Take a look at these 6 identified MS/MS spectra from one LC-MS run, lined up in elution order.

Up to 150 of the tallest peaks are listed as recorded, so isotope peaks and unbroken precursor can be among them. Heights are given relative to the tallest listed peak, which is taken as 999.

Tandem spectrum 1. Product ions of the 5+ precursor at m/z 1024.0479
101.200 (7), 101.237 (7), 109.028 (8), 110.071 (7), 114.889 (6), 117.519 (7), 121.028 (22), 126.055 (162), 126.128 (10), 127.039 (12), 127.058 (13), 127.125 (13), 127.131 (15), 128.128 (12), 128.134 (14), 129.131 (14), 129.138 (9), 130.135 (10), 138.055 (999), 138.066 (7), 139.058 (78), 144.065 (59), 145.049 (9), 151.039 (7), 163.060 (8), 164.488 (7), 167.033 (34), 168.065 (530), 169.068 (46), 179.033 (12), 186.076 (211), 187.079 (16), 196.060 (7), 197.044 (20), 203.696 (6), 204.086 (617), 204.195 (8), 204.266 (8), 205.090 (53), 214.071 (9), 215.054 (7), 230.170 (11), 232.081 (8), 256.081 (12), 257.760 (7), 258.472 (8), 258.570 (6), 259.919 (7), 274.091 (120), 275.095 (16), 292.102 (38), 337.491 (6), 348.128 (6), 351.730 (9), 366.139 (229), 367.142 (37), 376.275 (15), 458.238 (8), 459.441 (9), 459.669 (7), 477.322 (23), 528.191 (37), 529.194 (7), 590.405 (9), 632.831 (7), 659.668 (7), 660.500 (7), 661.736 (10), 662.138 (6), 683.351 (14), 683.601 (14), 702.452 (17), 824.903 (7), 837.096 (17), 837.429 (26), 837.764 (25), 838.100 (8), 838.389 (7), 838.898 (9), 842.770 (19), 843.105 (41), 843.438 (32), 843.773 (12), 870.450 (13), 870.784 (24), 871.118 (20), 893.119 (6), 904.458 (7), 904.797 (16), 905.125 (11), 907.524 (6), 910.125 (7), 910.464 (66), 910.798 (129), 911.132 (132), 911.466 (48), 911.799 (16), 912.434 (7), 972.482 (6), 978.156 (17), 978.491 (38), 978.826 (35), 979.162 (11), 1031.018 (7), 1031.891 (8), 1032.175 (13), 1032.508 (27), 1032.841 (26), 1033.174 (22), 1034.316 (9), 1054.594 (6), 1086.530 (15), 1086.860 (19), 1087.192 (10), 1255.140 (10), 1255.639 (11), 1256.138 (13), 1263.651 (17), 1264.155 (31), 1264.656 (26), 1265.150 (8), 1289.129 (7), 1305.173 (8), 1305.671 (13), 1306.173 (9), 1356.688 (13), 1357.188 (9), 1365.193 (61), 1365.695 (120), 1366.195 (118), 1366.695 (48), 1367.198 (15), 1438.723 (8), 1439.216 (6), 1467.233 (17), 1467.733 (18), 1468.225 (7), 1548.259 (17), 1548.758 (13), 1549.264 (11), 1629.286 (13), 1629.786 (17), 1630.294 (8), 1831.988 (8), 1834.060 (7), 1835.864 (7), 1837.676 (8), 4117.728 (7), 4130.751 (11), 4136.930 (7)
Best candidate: (tmt)-K(tmt)DTC(cam)AQEC(cam)SHFNLTK(tmt) carrying about 2588 Da of N-glycan of unsettled composition, taking the precursor as the M+2 isotope peak (0.90)
Ions assigned: ox HexNAc fragment = 138.06, ox HexNAc = 204.09, ox HexNAc-2H2O = 168.07, ox HexHexNAc = 366.14, ox HexNAc-H2O = 186.08, Y1+++ 2nd isotope = 911.13, Y1+++ isotope = 910.80, Y1++ isotope = 1365.70, Y1++ 2nd isotope = 1366.20, ox HexNAc fragment isotope = 139.06, Y1+++ = 910.46, Y1++ = 1365.19, ox HexNAc fragment = 144.07, ox HexNAc isotope = 205.09, Y1+++ 3rd isotope = 911.47, Y1++ 3rd isotope = 1366.70, ox HexNAc-2H2O isotope = 169.07, Y0+++ isotope = 843.11, Y2+++ isotope = 978.49, ox Hex2HexNAc = 528.19, ox HexHexNAc isotope = 367.14, Y2+++ 2nd isotope = 978.83, Y0+++ 2nd isotope = 843.44, Y0++ isotope = 1264.16, Y3+++ isotope = 1032.51, Y3+++ 2nd isotope = 1032.84, Y0++ 2nd isotope = 1264.66, y2 = 477.32, Y3+++ 3rd isotope = 1033.17, Y0+++ = 842.77, b2 = 702.45, Y0++ = 1263.65, Y2+++ = 978.16, ox HexNAc-H2O isotope = 187.08, reporter = 127.13, y1 = 376.28, reporter = 129.13, reporter = 128.13, Y3+++ = 1032.18, reporter = 127.13, reporter = 128.13, Y0+++ 3rd isotope = 843.77, whole tag = 230.17, Y2+++ 3rd isotope = 979.16, reporter = 126.13, reporter = 130.14, reporter = 129.14, Y0++ 3rd isotope = 1265.15, ox Hex2HexNAc isotope = 529.19

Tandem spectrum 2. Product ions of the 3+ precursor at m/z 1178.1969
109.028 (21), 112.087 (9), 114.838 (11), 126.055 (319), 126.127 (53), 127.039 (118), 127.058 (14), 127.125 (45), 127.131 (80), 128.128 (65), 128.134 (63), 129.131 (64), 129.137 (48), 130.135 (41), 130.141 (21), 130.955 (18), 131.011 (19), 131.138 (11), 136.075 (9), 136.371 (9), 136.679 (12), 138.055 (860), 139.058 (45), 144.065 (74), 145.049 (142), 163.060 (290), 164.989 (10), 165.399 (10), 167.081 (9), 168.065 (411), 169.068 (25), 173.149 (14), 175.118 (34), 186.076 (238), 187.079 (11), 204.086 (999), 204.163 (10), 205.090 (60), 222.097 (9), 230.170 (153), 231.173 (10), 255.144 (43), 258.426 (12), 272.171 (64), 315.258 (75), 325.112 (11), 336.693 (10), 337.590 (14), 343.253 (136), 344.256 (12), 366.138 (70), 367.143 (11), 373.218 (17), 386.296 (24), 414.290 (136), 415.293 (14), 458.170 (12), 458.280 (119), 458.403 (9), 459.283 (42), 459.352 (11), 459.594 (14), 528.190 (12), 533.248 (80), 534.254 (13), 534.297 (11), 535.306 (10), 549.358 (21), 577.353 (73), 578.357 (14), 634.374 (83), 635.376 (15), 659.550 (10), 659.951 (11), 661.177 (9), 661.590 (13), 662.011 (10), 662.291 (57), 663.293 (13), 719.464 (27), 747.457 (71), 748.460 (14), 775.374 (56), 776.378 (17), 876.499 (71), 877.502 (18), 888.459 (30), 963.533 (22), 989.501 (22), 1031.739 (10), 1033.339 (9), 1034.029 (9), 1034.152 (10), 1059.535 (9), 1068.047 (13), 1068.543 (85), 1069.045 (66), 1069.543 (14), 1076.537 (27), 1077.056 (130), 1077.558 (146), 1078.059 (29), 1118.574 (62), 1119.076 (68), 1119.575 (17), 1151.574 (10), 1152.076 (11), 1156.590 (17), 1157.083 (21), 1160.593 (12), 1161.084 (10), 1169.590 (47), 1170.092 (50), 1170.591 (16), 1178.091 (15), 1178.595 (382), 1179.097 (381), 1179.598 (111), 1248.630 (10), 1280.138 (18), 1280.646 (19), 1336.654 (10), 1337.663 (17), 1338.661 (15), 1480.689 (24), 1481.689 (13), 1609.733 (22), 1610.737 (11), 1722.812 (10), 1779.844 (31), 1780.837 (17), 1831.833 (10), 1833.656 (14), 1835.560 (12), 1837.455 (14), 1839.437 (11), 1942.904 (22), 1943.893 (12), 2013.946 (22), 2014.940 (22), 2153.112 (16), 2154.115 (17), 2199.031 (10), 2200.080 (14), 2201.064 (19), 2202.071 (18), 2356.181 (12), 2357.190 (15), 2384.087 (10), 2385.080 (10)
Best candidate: (tmt)-LAYGIESN(HexNAc2Hex6)STLLEC(cam)TPR isolated at M+1 (0.90)
Molecular formula: C142[13C]4H240N25[15N]O71S
Monoisotopic mass: 3530.5794 Da
Bonds covered: 16 of 16
Taxon: Mus musculus
Ions assigned: ox HexNAc = 204.09, ox HexNAc fragment = 138.06, ox HexNAc-2H2O = 168.07, ox HexNAc-H2O = 186.08, whole tag = 230.17, Y0++ isotope = 1077.56, b1 = 343.25, b2 = 414.29, Y0++ = 1077.06, b4 = 634.37, reporter = 127.13, y4 = 533.25, a1 = 315.26, ox HexNAc fragment = 144.07, b3 = 577.35, b5 = 747.46, b6 = 876.50, ox HexHexNAc = 366.14, reporter = 128.13, y2 = 272.17, reporter = 129.13, reporter = 128.13, ox HexNAc isotope = 205.09, y5 = 662.29, y6 = 775.37, reporter = 126.13, reporter = 129.14, reporter = 127.13, ox HexNAc fragment isotope = 139.06, y2-NH3 = 255.14, reporter = 130.14, y1 = 175.12, y7 = 888.46, Y0++ 2nd isotope = 1078.06, y9 = 1076.54, a5 = 719.46, ox HexNAc-2H2O isotope = 169.07, a2 = 386.30, y8 = 989.50, b7 = 963.53, reporter = 130.14, a3 = 549.36, Y2++ isotope = 1280.65, Y2++ = 1280.14, b6 isotope = 877.50, y3 = 373.22, Y0 isotope = 2154.12, y6 isotope = 776.38, Y0 = 2153.11, b4 isotope = 635.38, Y1 isotope = 2357.19, b5 isotope = 748.46, b3 isotope = 578.36, b2 isotope = 415.29, y5 isotope = 663.29, y4 isotope = 534.25, b1 isotope = 344.26, Y1 = 2356.18, ox Hex2HexNAc = 528.19, ox HexNAc-H2O isotope = 187.08, reporter = 131.14, ox HexHexNAc isotope = 367.14, b10-NH3 = 1248.63, whole tag isotope = 231.17, immonium R-NH3 = 112.09

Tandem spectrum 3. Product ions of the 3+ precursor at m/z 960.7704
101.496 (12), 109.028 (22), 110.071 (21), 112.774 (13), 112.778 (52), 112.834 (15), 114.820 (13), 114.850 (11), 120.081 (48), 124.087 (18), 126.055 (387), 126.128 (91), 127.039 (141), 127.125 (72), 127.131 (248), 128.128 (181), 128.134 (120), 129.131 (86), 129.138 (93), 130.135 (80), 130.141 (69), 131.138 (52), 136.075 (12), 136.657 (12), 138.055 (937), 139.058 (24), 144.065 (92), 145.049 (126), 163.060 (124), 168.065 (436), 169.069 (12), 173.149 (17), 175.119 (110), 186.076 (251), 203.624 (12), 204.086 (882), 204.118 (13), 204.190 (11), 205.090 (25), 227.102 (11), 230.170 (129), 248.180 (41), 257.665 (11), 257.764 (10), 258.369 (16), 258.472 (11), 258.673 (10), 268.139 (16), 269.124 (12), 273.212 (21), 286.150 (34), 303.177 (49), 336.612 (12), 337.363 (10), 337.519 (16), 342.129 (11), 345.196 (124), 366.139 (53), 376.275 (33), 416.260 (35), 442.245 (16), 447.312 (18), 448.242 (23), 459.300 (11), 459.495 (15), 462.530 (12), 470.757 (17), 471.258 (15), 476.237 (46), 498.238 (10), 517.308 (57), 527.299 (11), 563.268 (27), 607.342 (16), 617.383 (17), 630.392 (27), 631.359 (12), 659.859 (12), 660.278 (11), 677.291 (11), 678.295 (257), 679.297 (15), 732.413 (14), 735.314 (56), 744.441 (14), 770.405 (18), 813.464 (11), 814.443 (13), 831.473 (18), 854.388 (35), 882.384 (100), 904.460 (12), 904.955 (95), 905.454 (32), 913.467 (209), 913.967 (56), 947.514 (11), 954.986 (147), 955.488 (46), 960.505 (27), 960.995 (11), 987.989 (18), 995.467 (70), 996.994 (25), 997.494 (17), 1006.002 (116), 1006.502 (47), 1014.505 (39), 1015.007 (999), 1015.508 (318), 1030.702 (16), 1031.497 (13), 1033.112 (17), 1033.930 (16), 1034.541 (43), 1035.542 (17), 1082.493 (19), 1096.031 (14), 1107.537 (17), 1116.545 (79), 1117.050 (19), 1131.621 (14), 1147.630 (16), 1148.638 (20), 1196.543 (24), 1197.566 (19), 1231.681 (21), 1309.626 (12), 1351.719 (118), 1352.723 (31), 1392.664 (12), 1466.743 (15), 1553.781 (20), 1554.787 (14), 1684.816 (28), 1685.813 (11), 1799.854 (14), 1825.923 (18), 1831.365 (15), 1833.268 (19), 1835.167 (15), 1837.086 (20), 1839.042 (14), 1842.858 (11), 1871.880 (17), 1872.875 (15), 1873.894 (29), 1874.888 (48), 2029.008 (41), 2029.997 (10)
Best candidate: (tmt)-DMSDGFISN(HexNAc2Hex4)LTIQR (0.90)
Molecular formula: C115[13C]4H195N22[15N]O56S
Monoisotopic mass: 2879.2943 Da
Bonds covered: 13 of 13
Taxon: Mus musculus
Ions assigned: Y1++ = 1015.01, ox HexNAc fragment = 138.06, ox HexNAc = 204.09, ox HexNAc-2H2O = 168.07, Y1++ isotope = 1015.51, b4 = 678.30, ox HexNAc-H2O = 186.08, reporter = 127.13, Y0++ = 913.47, reporter = 128.13, whole tag = 230.17, b1 = 345.20, reporter = 128.13, y1 = 175.12, b6 = 882.38, reporter = 129.14, ox HexNAc fragment = 144.07, reporter = 126.13, reporter = 129.13, reporter = 130.14, Y2++ = 1116.55, reporter = 127.13, b7 = 995.47, reporter = 130.14, y4 = 517.31, Y0++ isotope = 913.97, b5 = 735.31, ox HexHexNAc = 366.14, reporter = 131.14, y2 = 303.18, immonium F = 120.08, b2 = 476.24, Y1 = 2029.01, a6 = 854.39, y3 = 416.26, y2-NH3 = 286.15, y5 = 630.39, b3 = 563.27, ox HexNAc isotope = 205.09, b9 = 1196.54, ox HexNAc fragment isotope = 139.06, a2 = 448.24, y10 = 1148.64, Y3++ = 1197.57, b8 = 1082.49, Y2++ isotope = 1117.05, Y0 = 1825.92, y7 = 831.47, b4 isotope = 679.30, y10-NH3 = 1131.62, y6 = 744.44, y7-NH3 = 814.44, b11-H2O = 1392.66, ox HexNAc-2H2O isotope = 169.07, b10 = 1309.63, Y1 isotope = 2030.00

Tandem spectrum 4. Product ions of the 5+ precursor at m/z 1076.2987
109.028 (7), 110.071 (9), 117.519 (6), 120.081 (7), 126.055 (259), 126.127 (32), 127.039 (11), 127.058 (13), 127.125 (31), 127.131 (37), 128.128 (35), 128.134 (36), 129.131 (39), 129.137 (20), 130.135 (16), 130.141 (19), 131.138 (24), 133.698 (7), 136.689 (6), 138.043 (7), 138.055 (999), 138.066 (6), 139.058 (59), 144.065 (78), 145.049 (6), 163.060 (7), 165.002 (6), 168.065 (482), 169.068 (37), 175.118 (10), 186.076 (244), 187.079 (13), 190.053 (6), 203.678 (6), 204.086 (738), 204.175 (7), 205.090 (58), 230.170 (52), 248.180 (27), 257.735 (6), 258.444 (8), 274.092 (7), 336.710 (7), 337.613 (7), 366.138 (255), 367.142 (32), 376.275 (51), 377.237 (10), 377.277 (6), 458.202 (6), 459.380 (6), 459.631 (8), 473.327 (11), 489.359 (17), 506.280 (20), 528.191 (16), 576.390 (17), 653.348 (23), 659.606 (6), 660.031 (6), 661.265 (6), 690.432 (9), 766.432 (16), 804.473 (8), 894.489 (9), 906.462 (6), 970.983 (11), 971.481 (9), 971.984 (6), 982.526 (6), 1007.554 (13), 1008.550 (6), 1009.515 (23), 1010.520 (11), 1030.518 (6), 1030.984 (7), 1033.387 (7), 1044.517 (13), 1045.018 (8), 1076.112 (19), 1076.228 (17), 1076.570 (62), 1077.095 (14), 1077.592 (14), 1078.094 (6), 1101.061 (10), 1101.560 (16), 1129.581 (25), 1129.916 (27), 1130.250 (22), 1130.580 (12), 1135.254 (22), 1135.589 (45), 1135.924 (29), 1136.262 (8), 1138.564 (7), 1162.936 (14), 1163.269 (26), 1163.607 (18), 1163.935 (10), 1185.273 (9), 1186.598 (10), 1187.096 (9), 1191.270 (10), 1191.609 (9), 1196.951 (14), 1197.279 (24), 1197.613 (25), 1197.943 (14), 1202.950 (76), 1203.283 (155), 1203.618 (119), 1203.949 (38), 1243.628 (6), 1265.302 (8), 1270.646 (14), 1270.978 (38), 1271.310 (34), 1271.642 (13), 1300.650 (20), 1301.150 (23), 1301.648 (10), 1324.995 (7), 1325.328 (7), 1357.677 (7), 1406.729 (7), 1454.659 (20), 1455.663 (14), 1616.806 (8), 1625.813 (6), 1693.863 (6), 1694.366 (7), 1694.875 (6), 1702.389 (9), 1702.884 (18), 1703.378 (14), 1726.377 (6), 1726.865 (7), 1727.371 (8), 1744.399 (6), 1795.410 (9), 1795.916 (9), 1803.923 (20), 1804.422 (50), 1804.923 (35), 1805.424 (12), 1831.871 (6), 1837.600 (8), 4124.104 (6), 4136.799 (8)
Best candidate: (tmt)-FEFIQDESGGDK(tmt)EFLGNLDNNSLK(tmt), glycosylated (about 1972 Da of glycan, composition uncertain), taking the precursor as the M+2 isotope peak (0.90)
Ions assigned: ox HexNAc fragment = 138.06, ox HexNAc = 204.09, ox HexNAc-2H2O = 168.07, ox HexHexNAc = 366.14, ox HexNAc-H2O = 186.08, Y1+++ isotope = 1203.28, Y1+++ 2nd isotope = 1203.62, ox HexNAc fragment = 144.07, Y1+++ = 1202.95, ox HexNAc fragment isotope = 139.06, ox HexNAc isotope = 205.09, whole tag = 230.17, y1 = 376.28, Y1++ isotope = 1804.42, Y0+++ isotope = 1135.59, reporter = 129.13, Y1+++ 3rd isotope = 1203.95, Y2+++ isotope = 1270.98, reporter = 127.13, ox HexNAc-2H2O isotope = 169.07, reporter = 128.13, Y1++ 2nd isotope = 1804.92, reporter = 128.13, Y2+++ 2nd isotope = 1271.31, ox HexHexNAc isotope = 367.14, reporter = 126.13, reporter = 127.13, Y0+++ 2nd isotope = 1135.92, b16++ = 1129.58, reporter = 131.14, b19++ isotope = 1301.15, b3 = 653.35, b6 = 1009.52, Y0+++ = 1135.25, b2 = 506.28, reporter = 129.14, Y1++ = 1803.92, b19++ = 1300.65, b11 = 1454.66, reporter = 130.14, y2 = 489.36, y3 = 576.39, reporter = 130.14, b15++ isotope = 1101.56, b4 = 766.43, ox Hex2HexNAc = 528.19, Y2+++ = 1270.65, b11 isotope = 1455.66, ox HexNAc-H2O isotope = 187.08, Y2+++ 3rd isotope = 1271.64, b14++ = 1044.52, Y1++ 3rd isotope = 1805.42, b13++ = 970.98, b6 isotope = 1010.52, b1 = 377.24, b17++ = 1186.60, b15++ = 1101.06, b19++ 2nd isotope = 1301.65, b13++ isotope = 971.48, b17++ isotope = 1187.10, b14++ isotope = 1045.02, Y0+++ 3rd isotope = 1136.26, y1 isotope = 377.28, b13++ 2nd isotope = 971.98

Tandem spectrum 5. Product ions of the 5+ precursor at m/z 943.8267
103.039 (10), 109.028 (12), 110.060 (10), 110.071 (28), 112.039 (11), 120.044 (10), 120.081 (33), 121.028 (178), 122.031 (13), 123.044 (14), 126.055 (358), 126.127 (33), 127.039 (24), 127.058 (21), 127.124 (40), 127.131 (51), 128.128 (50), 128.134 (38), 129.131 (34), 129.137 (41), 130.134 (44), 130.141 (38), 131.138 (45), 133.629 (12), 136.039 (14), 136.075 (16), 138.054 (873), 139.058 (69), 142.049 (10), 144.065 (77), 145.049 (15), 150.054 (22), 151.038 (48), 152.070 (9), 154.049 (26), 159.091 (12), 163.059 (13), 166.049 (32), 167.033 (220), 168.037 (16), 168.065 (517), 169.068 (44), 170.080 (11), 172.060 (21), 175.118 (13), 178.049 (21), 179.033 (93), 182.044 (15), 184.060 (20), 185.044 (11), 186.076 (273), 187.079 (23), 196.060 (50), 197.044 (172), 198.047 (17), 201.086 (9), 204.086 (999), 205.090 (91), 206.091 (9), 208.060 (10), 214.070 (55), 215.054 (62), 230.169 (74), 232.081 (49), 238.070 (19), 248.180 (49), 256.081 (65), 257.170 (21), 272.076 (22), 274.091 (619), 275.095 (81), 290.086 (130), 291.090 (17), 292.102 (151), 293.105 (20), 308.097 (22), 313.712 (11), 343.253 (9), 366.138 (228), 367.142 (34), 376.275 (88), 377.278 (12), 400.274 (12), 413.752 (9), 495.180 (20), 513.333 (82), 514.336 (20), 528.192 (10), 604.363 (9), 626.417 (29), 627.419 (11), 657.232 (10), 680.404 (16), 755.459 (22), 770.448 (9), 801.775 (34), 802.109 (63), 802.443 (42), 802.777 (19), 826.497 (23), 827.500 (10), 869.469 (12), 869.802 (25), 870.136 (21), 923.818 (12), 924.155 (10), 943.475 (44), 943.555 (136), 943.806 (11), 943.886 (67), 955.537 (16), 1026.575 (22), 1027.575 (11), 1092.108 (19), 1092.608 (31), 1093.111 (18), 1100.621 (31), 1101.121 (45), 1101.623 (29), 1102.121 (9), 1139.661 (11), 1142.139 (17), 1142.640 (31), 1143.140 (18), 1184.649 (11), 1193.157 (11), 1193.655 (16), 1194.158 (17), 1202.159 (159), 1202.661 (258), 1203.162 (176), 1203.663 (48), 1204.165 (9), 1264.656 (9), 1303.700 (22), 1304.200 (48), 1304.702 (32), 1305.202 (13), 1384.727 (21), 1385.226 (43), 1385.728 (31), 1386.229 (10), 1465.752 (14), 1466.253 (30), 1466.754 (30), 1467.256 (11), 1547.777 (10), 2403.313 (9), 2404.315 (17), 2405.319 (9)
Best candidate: (tmt)-GLGFNLTELAEAEIHK(tmt) with an N-glycan of about 2515 Da, composition not settled (0.90)
Ions assigned: ox HexNAc = 204.09, ox HexNAc fragment = 138.05, ox HexNAc-2H2O = 168.07, ox HexNAc-H2O = 186.08, Y1++ isotope = 1202.66, ox HexHexNAc = 366.14, Y1++ 2nd isotope = 1203.16, Y1++ = 1202.16, ox HexNAc isotope = 205.09, y1 = 376.28, y2 = 513.33, ox HexNAc fragment = 144.07, whole tag = 230.17, ox HexNAc fragment isotope = 139.06, Y1+++ isotope = 802.11, reporter = 127.13, reporter = 128.13, Y1++ 3rd isotope = 1203.66, Y2++ isotope = 1304.20, Y0++ isotope = 1101.12, reporter = 131.14, ox HexNAc-2H2O isotope = 169.07, reporter = 130.13, Y3++ isotope = 1385.23, Y1+++ 2nd isotope = 802.44, reporter = 129.14, reporter = 127.12, reporter = 128.13, reporter = 130.14, reporter = 129.13, Y1+++ = 801.78, ox HexHexNAc isotope = 367.14, immonium F = 120.08, reporter = 126.13, Y2++ 2nd isotope = 1304.70, Y3++ 2nd isotope = 1385.73, Y0++ = 1100.62, Y4++ isotope = 1466.25, Y4++ 2nd isotope = 1466.75, y3 = 626.42, Y0++ 2nd isotope = 1101.62, immonium H = 110.07, Y2+++ isotope = 869.80, y5 = 826.50, ox HexNAc-H2O isotope = 187.08, Y2++ = 1303.70, y4 = 755.46, y7 = 1026.58, Y3++ = 1384.73, Y2+++ 2nd isotope = 870.14, y2++ = 257.17, y2 isotope = 514.34, Y1+++ 3rd isotope = 802.78, y6 = 955.54, Y4++ = 1465.75, Y2++ 3rd isotope = 1305.20, y1 isotope = 377.28, b2 = 400.27, Y2+++ = 869.47, Y4++ 3rd isotope = 1467.26, y8 = 1139.66, y3 isotope = 627.42, y3++ = 313.71, y7 isotope = 1027.58, y5 isotope = 827.50, Y3++ 3rd isotope = 1386.23, ox HexNAc 2nd isotope = 206.09, Y0++ 3rd isotope = 1102.12, int(AE) = 201.09

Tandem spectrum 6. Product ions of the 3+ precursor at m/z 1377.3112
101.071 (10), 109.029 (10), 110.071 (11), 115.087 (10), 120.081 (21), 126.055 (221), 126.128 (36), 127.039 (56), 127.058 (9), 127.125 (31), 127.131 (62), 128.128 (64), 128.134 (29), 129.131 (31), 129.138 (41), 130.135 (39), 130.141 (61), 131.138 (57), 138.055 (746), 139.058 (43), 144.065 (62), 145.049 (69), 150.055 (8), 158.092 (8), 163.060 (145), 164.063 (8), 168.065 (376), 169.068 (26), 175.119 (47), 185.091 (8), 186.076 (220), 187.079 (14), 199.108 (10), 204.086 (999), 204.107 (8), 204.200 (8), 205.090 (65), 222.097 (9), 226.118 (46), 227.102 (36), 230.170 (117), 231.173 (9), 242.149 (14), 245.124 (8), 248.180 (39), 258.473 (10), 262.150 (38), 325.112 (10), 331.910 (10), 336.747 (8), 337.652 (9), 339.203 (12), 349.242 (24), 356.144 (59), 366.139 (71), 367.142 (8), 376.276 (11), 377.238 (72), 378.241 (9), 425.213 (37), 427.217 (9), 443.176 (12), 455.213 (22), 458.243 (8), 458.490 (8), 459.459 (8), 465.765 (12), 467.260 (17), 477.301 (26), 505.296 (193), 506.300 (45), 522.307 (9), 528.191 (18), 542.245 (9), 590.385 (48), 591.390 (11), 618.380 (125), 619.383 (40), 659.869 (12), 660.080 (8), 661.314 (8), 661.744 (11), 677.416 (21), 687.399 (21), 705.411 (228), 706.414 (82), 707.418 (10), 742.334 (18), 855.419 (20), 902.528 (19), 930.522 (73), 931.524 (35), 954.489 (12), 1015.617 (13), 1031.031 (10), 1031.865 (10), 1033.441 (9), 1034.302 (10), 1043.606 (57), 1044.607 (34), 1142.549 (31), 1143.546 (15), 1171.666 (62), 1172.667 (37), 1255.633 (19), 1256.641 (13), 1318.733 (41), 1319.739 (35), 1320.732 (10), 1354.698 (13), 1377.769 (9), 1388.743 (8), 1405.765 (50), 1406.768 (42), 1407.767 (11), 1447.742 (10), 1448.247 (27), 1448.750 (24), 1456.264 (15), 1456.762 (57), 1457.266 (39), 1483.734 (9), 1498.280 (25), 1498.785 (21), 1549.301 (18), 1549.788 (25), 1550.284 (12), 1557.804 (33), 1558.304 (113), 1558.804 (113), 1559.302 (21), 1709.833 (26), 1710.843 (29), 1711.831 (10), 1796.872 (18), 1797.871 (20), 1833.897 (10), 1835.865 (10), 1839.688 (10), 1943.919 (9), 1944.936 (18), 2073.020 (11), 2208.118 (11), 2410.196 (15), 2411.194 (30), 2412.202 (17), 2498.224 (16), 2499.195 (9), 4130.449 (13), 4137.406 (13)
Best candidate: (tmt)-FQISPQLQFSPEEVLGMVLNYSR, glycosylated (about 1216 Da of glycan, composition uncertain), taking the precursor as the M+2 isotope peak (0.90)
Ions assigned: ox HexNAc = 204.09, ox HexNAc fragment = 138.06, ox HexNAc-2H2O = 168.07, b4 = 705.41, ox HexNAc-H2O = 186.08, b2 = 505.30, b3 = 618.38, whole tag = 230.17, Y1++ isotope = 1558.30, Y1++ 2nd isotope = 1558.80, b4 isotope = 706.41, b6 = 930.52, b1 = 377.24, ox HexHexNAc = 366.14, ox HexNAc isotope = 205.09, reporter = 128.13, reporter = 127.13, ox HexNAc fragment = 144.07, b8 = 1171.67, reporter = 130.14, int(PEE) = 356.14, reporter = 131.14, b7 = 1043.61, b10 = 1405.77, a3 = 590.39, y1 = 175.12, int(PQ) = 226.12, b2 isotope = 506.30, ox HexNAc fragment isotope = 139.06, b10 isotope = 1406.77, reporter = 129.14, b9 = 1318.73, b3 isotope = 619.38, reporter = 130.14, y2 = 262.15, b8 isotope = 1172.67, y3 = 425.21, reporter = 126.13, int(PE) = 227.10, b6 isotope = 931.52, b9 isotope = 1319.74, b7 isotope = 1044.61, Y1++ = 1557.80, reporter = 127.13, reporter = 129.13, reporter = 128.13, ox HexNAc-2H2O isotope = 169.07, a2 = 477.30, a1 = 349.24, int(PEEV) = 455.21, immonium F = 120.08, b4-H2O = 687.40, a4 = 677.42, Y1++ 3rd isotope = 1559.30, a6 = 902.53, ox Hex2HexNAc = 528.19, int(PQLQ) = 467.26, Y0++ = 1456.26, int(QI) = 242.15, ox HexNAc-H2O isotope = 187.08, a7 = 1015.62, int(PQL) = 339.20, int(SPEE) = 443.18, a3 isotope = 591.39, b10 2nd isotope = 1407.77, b4 2nd isotope = 707.42, b9 2nd isotope = 1320.73, immonium Q = 101.07, int(PE-CO) = 199.11, whole tag isotope = 231.17, b1 isotope = 378.24, a10 = 1377.77, int(MVLN) = 458.24, ox HexHexNAc isotope = 367.14, int(SP) = 185.09

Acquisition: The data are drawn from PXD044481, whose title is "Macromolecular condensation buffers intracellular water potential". The sample under study is from Mus musculus. Sample conditions: material: primary lung fibroblasts; tmt channels: control, hypoosmotic, hyperosmotic, low temperature, high temperature (duplicates) mixed in one run. The peptides result from digestion with trypsin. Peptides were fragmented with HCD and the spectra were recorded on Q Exactive.